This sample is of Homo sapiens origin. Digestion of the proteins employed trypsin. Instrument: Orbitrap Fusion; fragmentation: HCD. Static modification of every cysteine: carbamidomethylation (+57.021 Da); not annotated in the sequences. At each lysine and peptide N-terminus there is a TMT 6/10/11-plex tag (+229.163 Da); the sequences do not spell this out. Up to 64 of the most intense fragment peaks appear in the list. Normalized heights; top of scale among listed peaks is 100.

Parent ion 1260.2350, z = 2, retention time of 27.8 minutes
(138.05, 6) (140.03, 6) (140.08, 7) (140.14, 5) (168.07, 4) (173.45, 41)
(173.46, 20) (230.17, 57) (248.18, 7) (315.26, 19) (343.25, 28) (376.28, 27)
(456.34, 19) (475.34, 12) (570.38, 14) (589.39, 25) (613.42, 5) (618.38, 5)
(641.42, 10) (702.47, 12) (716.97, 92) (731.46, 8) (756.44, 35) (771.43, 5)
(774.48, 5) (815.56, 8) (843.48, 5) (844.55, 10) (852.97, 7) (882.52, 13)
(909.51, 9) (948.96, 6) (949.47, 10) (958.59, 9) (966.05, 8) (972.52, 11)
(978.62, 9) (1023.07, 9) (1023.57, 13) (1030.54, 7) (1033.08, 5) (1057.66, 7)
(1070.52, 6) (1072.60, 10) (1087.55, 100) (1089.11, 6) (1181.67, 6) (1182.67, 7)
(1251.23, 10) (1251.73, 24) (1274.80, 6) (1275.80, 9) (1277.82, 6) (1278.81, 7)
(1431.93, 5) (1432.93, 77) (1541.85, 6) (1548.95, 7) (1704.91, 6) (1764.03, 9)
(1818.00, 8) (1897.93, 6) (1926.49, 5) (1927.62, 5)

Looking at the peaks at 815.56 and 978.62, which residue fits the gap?
The interval measures 163.06 and matches tyrosine (Y), residue mass 163.06.

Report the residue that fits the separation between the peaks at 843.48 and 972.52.
The spacing comes out at 129.04. That corresponds to glutamate (E), residue mass 129.04.

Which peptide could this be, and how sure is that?
1. IINADSEDPKYIINVK: almost certain, 99%

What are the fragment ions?
230.17 [whole tag], 315.26 [a1], 343.25 [b1], 376.28 [y1], 456.34 [b2], 475.34 [y2], 570.38 [b3], 589.39 [y3], 613.42 [a4], 618.38 [PKY internal], 641.42 [b4], 702.47 [y4], 716.97 [y8²⁺], 731.46 [PKYI internal], 756.44 [b5], 771.43 [b10²⁺], 774.48 [y9²⁺], 815.56 [y5], 843.48 [b6], 844.55 [PKYII internal], 852.97 [b11²⁺], 882.52 [y11²⁺], 909.51 [b12²⁺], 958.59 [PKYIIN internal], 966.05 [b13²⁺], 972.52 [b7], 978.62 [y6], 1023.07 [b14²⁺], 1023.57 [y14-H2O²⁺], 1070.52 [b8-NH3], 1072.60 [b15²⁺], 1087.55 [b8], 1089.11 [y15²⁺], 1251.23 [parent-H2O²⁺], 1251.73 [parent-NH3²⁺], 1432.93 [y8], 1541.85 [b10], 1704.91 [b11], 1764.03 [y11], 1818.00 [b12]

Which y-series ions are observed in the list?
y1, y2, y3, y4, y5, y6, y8, y9, y11 and y15.

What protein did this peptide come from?
26S proteasome regulatory subunit 7 (PSMC2, P35998), residues 101 to 116.